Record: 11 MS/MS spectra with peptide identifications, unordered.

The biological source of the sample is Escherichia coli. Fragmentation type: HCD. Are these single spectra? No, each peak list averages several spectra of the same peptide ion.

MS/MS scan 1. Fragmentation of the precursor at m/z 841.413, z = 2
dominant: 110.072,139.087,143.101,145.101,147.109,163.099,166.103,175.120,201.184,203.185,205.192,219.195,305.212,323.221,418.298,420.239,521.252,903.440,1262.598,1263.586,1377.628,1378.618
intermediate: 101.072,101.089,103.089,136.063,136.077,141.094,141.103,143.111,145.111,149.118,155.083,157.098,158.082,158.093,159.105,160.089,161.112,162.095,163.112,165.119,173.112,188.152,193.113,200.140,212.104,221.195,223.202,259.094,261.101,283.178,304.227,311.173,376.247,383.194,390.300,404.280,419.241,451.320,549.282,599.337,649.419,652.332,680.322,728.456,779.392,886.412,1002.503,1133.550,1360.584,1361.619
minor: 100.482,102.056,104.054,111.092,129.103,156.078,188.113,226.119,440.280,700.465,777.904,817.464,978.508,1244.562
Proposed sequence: [iTRAQ8plex]-N[Deamidated]EMVPGVEGGMTR
Match confidence: 99%
Other candidates: none in contention
Calculated mass: 1680.8118 Da
Bond coverage: 6 of 12
Residues the ladder does not order: P5-E8, G9-T12
Peak annotations:
y1+: 175.120
y5+: 521.252
y9+: 903.440
y10+: 1002.503
y11+: 1133.550
y12+: 1262.598
b1+: 420.239
b2+: 549.282
b3+: 680.322
b4+: 779.392
y1-NH3+: 158.093
y9-NH3+: 886.412
y12-H2O+: 1244.562
a3+: 652.332
internal-PGVE: 383.194
imm E: 102.056
imm M: 104.054
tag ion: 305.212
y12+ isotope: 1263.586

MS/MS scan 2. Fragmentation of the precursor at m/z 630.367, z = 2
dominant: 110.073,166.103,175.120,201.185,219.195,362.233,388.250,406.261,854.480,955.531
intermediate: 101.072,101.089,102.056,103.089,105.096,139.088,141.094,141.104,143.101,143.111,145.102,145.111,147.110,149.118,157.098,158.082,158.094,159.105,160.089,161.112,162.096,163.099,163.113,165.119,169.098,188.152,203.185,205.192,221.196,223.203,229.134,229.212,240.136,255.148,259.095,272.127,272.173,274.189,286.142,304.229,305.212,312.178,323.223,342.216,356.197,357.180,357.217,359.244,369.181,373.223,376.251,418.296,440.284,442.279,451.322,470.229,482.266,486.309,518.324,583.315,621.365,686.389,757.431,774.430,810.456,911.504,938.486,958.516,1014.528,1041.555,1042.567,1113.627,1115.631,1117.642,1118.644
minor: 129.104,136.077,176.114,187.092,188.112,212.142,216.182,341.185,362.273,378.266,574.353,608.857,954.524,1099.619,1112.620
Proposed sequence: [iTRAQ8plex]-TPAAEITPR
Match confidence: 99%
Other candidates: none in contention
Calculated mass: 1258.7188 Da
Bond coverage: 7 of 8
Residues the ladder does not order: A4-E5
Peak annotations:
y1+: 175.120
y2+: 272.173
y3+: 373.223
y4+: 486.309
y6+: 686.389
y7+: 757.431
y8+: 854.480
b1+: 406.261
b3+: 574.353
b5+: 774.430
y1-NH3+: 158.094
y2-NH3+: 255.148
y3-NH3+: 356.197
a1+: 378.266
parent-H2O++: 621.365
internal-PAA: 240.136
internal-AAE: 272.127
internal-PAAE: 369.181
internal-PAAEI: 482.266
internal-PAAEIT: 583.315
imm E: 102.056
tag ion: 305.212

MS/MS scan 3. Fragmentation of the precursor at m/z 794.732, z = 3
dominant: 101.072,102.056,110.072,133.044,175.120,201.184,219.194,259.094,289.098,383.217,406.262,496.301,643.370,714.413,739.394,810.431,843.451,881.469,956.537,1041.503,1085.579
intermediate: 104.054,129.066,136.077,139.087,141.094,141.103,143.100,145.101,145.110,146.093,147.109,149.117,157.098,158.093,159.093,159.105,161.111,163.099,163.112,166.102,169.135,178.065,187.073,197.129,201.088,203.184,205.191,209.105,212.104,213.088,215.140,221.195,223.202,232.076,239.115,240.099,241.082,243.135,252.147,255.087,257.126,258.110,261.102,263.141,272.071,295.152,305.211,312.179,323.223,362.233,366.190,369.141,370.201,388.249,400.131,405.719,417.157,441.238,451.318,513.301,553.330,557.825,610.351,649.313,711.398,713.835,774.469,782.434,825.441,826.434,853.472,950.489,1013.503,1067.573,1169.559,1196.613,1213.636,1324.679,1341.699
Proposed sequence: [iTRAQ8plex]-TFGEAAC[Carbamidomethyl]QQELEAFLAHR
Match confidence: 99%
Other candidates: none in contention
Calculated mass: 2381.1741 Da
Bond coverage: 17 of 17
Residues the ladder does not order: none
Peak annotations:
y1+: 175.120
y2+: 312.179
y3+: 383.217
y4+: 496.301
y5+: 643.370
y6+: 714.413
y7+: 843.451
y8+: 956.537
y9+: 1085.579
y10+: 1213.636
y11+: 1341.699
b1+: 406.262
b2+: 553.330
b3+: 610.351
b4+: 739.394
b5+: 810.431
b6+: 881.469
b7+: 1041.503
b8+: 1169.559
y1-NH3+: 158.093
y2-NH3+: 295.152
y3-NH3+: 366.190
y7-H2O+: 825.441
y9-H2O+: 1067.573
y10-NH3+: 1196.613
y11-NH3+: 1324.679
a4+: 711.398
a5+: 782.434
a6+: 853.472
a7+: 1013.503
internal-GE: 187.073
internal-EA: 201.088
internal-AH: 209.105
internal-EL-CO: 215.140
internal-AC[Carbamidomethyl]: 232.076
internal-QE-H2O: 240.099
internal-EL: 243.135
internal-QQ: 257.126
internal-QE: 258.110
internal-C[Carbamidomethyl]Q-CO: 261.102
internal-C[Carbamidomethyl]Q: 289.098
internal-C[Carbamidomethyl]QQ: 417.157
imm Q: 101.072
imm E: 102.056
imm H: 110.072
imm C(cam): 133.044
tag ion: 305.211
y7-H2O+ isotope: 826.434

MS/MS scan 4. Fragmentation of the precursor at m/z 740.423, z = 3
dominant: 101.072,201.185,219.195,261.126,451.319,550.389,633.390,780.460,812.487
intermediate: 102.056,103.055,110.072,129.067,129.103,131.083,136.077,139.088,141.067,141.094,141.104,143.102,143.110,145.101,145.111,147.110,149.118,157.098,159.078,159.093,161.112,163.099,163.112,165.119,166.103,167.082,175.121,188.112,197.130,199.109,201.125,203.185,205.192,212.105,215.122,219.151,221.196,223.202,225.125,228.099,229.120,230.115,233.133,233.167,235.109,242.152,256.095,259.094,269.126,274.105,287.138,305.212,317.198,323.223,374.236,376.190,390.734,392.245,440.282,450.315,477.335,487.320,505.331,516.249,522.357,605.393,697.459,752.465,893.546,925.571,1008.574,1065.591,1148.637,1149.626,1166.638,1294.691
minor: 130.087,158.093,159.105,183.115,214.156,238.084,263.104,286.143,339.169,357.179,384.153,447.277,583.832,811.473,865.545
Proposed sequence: [iTRAQ8plex]-SLQFLDGTQLDFVK[iTRAQ8plex]
Match confidence: 99%
Other candidates: none in contention
Calculated mass: 2218.2459 Da
Bond coverage: 13 of 13
Residues the ladder does not order: none
Peak annotations:
y1+: 451.319
y2+: 550.389
y3+: 697.459
y4+: 812.487
y5+: 925.571
b1+: 392.245
b2+: 505.331
b3+: 633.390
b4+: 780.460
b5+: 893.546
b6+: 1008.574
b7+: 1065.591
b8+: 1166.638
b9+: 1294.691
b2-H2O+: 487.320
b8-H2O+: 1148.637
b8-NH3+: 1149.626
a2+: 477.335
a3+: 605.393
a4+: 752.465
a5+: 865.545
internal-DGT-H2O: 256.095
internal-GTQ-H2O: 269.126
internal-DGT: 274.105
internal-LDG: 286.143
internal-GTQ: 287.138
internal-QLD: 357.179
internal-FLD: 376.190
imm Q: 101.072
tag ion: 305.212

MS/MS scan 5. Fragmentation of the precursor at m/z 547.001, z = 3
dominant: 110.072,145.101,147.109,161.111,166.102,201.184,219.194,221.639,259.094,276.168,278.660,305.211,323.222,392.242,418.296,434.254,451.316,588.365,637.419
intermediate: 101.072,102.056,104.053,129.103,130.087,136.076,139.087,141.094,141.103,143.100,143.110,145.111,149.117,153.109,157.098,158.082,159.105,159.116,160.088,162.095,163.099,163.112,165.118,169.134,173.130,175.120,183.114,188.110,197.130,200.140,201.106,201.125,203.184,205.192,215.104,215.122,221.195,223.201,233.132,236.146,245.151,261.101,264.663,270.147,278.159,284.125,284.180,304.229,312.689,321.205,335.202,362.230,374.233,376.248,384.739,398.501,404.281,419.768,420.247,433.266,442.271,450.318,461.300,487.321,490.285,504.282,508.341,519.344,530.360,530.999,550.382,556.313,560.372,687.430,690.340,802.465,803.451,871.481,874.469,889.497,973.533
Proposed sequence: [iTRAQ8plex]-SPVVDSISVK[iTRAQ8plex]
Match confidence: 90%
Other candidates: none in contention
Calculated mass: 1637.9813 Da
Bond coverage: 8 of 9
Residues the ladder does not order: P2-V3
Peak annotations:
y1+: 451.316
y2+: 550.382
y3+: 637.419
b1+: 392.242
b3+: 588.365
b4+: 687.430
b5+: 802.465
b6+: 889.497
b6-H2O+: 871.481
a2+: 461.300
a3+: 560.372
tag ion: 305.211

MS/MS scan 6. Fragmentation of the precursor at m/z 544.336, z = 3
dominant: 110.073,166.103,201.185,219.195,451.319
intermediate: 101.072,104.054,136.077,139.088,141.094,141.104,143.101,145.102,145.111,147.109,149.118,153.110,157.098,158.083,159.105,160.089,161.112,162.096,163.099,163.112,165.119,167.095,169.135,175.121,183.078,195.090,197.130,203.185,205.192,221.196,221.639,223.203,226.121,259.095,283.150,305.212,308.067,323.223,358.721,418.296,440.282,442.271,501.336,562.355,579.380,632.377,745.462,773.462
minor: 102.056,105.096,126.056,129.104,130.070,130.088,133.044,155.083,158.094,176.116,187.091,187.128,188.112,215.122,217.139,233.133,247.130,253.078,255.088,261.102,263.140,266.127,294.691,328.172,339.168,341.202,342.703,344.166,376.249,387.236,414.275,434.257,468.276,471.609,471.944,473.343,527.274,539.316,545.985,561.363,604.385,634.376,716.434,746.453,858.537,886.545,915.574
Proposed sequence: [iTRAQ8plex]-PVMIIGHQK[iTRAQ8plex]
Match confidence: 99%
Other candidates: none in contention
Calculated mass: 1629.9850 Da
Bond coverage: 7 of 8
Residues the ladder does not order: P1-V2
Peak annotations:
y1+: 451.319
y2+: 579.380
y3+: 716.434
y3++: 358.721
y4+: 773.462
y4++: 387.236
y5+: 886.545
b2+: 501.336
b3+: 632.377
b4+: 745.462
b5+: 858.537
b6+: 915.574
y2-H2O+: 561.363
y2-NH3+: 562.355
a2+: 473.343
a3+: 604.385
imm Q: 101.072
imm M: 104.054
imm H: 110.073
tag ion: 305.212
b4+ isotope: 746.453

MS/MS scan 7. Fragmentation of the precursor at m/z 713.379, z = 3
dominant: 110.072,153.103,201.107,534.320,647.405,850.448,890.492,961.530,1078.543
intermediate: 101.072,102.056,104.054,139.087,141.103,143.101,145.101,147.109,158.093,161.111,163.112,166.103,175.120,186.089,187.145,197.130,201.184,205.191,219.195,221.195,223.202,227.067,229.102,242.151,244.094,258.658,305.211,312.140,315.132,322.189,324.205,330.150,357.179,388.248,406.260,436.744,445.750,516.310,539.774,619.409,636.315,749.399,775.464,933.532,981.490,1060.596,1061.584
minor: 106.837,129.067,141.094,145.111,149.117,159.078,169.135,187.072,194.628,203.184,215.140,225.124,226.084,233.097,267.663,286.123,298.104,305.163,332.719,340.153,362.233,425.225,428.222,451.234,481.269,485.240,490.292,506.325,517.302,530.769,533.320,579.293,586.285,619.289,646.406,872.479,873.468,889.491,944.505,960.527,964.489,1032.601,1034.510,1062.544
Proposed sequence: [iTRAQ8plex]-TQLQDAVPMTLGQEFR
Match confidence: 99%
Other candidates: none in contention
Calculated mass: 2137.1144 Da
Bond coverage: 15 of 15
Residues the ladder does not order: none
Peak annotations:
y1+: 175.120
y2+: 322.189
y3+: 451.234
y4+: 579.293
y5+: 636.315
y6+: 749.399
y7+: 850.448
y8+: 981.490
y9+: 1078.543
y9++: 539.774
b1+: 406.260
b2+: 534.320
b3+: 647.405
b4+: 775.464
b5+: 890.492
b6+: 961.530
b7+: 1060.596
y1-NH3+: 158.093
y2-NH3+: 305.163
y5-NH3+: 619.289
y9-H2O++: 530.769
b2-H2O+: 516.310
b5-H2O+: 872.479
b5-NH3+: 873.468
b6-NH3+: 944.505
a2+: 506.325
a3+: 619.409
a6+: 933.532
a7+: 1032.601
internal-DA-CO: 159.078
internal-VP-CO: 169.135
internal-GQ: 186.089
internal-DA: 187.072
internal-TL-CO: 187.145
internal-VP: 197.130
internal-PM-CO: 201.107
internal-TL: 215.140
internal-PM: 229.102
internal-MT: 233.097
internal-QL: 242.151
internal-QD: 244.094
internal-PMT-H2O: 312.140
internal-QDA: 315.132
internal-PMT: 330.150
internal-LQD: 357.179
internal-LQDA: 428.222
internal-QLQD: 485.240
imm Q: 101.072
imm E: 102.056
imm M: 104.054
tag ion: 305.211
b7+ isotope: 1061.584

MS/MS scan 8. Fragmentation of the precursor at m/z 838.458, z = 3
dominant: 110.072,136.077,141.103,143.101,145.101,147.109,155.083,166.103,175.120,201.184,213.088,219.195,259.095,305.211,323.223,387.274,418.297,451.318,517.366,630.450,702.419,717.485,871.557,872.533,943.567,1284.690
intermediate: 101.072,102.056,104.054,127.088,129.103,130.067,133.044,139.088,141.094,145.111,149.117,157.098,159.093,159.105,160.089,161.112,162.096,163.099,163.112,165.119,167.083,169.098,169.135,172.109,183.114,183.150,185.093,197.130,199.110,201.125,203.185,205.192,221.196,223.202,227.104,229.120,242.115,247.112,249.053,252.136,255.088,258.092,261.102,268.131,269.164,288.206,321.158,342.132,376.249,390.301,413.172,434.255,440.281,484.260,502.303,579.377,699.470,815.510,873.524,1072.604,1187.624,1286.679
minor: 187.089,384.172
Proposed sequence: [iTRAQ8plex]-IVISPGPC[Carbamidomethyl]TPDEAGISLDVIR
Match confidence: 99%
Other candidates: none in contention
Calculated mass: 2512.3514 Da
Bond coverage: 16 of 20
Residues the ladder does not order: P5-G6, P7-T9, S16-L17
Peak annotations:
y1+: 175.120
y2+: 288.206
y3+: 387.274
y4+: 502.303
y6+: 702.419
y7+: 815.510
y8+: 872.533
y9+: 943.567
y10+: 1072.604
y11+: 1187.624
y12+: 1284.690
b1+: 418.297
b2+: 517.366
b3+: 630.450
b4+: 717.485
b6+: 871.557
b4-H2O+: 699.470
a1+: 390.301
internal-SPG: 242.115
internal-PGP: 252.136
internal-PDE: 342.132
internal-PDEA: 413.172
imm E: 102.056
imm C(cam): 133.044
tag ion: 305.211
y8+ isotope: 873.524

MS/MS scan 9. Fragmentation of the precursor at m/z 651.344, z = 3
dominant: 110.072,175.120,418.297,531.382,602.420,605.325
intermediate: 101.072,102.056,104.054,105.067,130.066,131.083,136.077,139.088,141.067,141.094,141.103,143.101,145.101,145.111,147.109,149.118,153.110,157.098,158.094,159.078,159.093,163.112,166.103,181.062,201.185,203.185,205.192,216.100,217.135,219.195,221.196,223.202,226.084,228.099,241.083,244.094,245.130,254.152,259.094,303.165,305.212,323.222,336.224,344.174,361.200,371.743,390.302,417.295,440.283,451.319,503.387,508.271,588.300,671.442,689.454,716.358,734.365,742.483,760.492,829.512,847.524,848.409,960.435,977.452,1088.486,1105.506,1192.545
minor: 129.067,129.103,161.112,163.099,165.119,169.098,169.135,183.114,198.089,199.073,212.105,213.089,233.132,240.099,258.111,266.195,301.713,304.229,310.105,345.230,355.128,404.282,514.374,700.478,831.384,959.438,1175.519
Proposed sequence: [iTRAQ8plex]-LLASASQENEPFWR
Match confidence: 99%
Other candidates: none in contention
Calculated mass: 1951.0106 Da
Bond coverage: 13 of 13
Residues the ladder does not order: none
Peak annotations:
y1+: 175.120
y2+: 361.200
y3+: 508.271
y4+: 605.325
y4++: 303.165
y5+: 734.365
y6+: 848.409
y7+: 977.452
y8+: 1105.506
y9+: 1192.545
b1+: 418.297
b2+: 531.382
b3+: 602.420
b4+: 689.454
b5+: 760.492
b6+: 847.524
y1-NH3+: 158.094
y2-NH3+: 344.174
y4-NH3+: 588.300
y5-H2O+: 716.358
y6-NH3+: 831.384
y7-H2O+: 959.438
y7-NH3+: 960.435
y8-NH3+: 1088.486
y9-NH3+: 1175.519
b4-H2O+: 671.442
b5-H2O+: 742.483
b6-H2O+: 829.512
a1+: 390.302
a2+: 503.387
internal-AS-CO: 131.083
internal-AS-H2O: 141.067
internal-AS: 159.078
internal-SQ-H2O: 198.089
internal-SQ: 216.100
internal-PF-CO: 217.135
internal-EN-H2O: 226.084
internal-QE-H2O: 240.099
internal-EN: 244.094
internal-PF: 245.130
internal-QE: 258.111
imm Q: 101.072
imm E: 102.056
imm W: 159.093
tag ion: 305.212

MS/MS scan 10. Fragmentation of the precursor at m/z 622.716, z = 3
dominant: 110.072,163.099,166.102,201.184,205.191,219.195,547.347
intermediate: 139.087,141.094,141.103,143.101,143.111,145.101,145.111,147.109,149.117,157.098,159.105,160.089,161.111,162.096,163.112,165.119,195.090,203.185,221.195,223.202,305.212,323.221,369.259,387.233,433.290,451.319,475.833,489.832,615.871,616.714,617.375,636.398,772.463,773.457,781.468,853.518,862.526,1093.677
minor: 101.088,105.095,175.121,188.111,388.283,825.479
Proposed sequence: [iTRAQ8plex]-K[iTRAQ8plex]QLDHGQK[iTRAQ8plex]
Match confidence: 99%
Other candidates: none in contention
Calculated mass: 1865.1251 Da
Bond coverage: 6 of 7
Residues the ladder does not order: G6-Q7
Peak annotations:
y1+: 451.319
y3+: 636.398
y4+: 773.457
y4++: 387.233
b1++: 369.259
b2++: 433.290
b3++: 489.832
b4+: 1093.677
b4++: 547.347
b5++: 615.871
parent-H2O+++: 616.714
imm H: 110.072
tag ion: 305.212

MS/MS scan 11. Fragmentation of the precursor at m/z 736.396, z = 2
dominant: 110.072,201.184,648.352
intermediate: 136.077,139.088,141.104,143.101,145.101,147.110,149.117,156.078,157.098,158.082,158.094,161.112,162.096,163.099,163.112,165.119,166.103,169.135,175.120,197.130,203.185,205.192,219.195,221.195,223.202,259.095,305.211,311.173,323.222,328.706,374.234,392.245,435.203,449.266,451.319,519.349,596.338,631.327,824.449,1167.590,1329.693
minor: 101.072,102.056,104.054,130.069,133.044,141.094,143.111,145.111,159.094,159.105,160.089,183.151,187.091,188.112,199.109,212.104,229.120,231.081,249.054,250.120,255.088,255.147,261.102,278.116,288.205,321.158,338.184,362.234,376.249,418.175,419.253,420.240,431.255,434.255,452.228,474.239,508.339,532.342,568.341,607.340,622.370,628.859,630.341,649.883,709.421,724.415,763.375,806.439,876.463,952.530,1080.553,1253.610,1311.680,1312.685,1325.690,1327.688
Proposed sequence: [iTRAQ8plex]-SGFLDPVNYR
Match confidence: 99%
Other candidates: none in contention
Calculated mass: 1470.7774 Da
Bond coverage: 8 of 9
Residues the ladder does not order: P6-V7
Peak annotations:
y1+: 175.120
y2+: 338.184
y3+: 452.228
y5+: 648.352
y6+: 763.375
y7+: 876.463
y9+: 1080.553
b1+: 392.245
b2+: 449.266
b3+: 596.338
b4+: 709.421
b5+: 824.449
y1-NH3+: 158.094
y2-NH3+: 321.158
y3-NH3+: 435.203
y5-NH3+: 631.327
b2-H2O+: 431.255
b5-H2O+: 806.439
a3+: 568.341
internal-PVN: 311.173
internal-PVNY: 474.239
imm Y: 136.077
tag ion: 305.211